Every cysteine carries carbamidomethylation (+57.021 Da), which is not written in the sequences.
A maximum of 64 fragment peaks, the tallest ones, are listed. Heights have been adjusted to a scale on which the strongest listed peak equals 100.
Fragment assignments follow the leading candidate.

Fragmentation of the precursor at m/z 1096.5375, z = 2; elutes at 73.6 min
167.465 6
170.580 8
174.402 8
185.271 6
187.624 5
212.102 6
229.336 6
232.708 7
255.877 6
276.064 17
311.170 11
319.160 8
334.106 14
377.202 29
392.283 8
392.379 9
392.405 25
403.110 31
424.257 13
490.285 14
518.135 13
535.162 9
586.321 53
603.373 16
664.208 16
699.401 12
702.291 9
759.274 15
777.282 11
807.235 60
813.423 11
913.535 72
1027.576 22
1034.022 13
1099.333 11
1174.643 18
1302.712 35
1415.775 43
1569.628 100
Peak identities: 377.202 y3, 490.285 y4, 603.373 y5, 913.535 y8, 1027.576 y9, 1174.643 y10, 1302.712 y11, 1415.775 y12, 664.208 b5, 777.282 b6, 699.401 y12-H2O 2+, 403.110 b3-H2O, 518.135 b4-H2O, 759.274 b6-H2O, 212.102 internal NP, 276.064 internal CD, 311.170 internal PNV, 424.257 internal PNVL, 535.162 internal MCDQ
Proposed peptide: EMCDQIIQFNPNVLITEK
Confidence: 99%
Alternatives: none
Modified residues: only the fixed ones
Organism: Schistosoma mansoni
Precursor neutral mass: 2191.060 Da

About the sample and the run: Origin (species): Schistosoma mansoni. Conditions of this sample: material: esophageal fragment of adult worm; time: adult, 45 days after mouse infection. Digestion enzyme: trypsin. Data were collected on Q Exactive HF.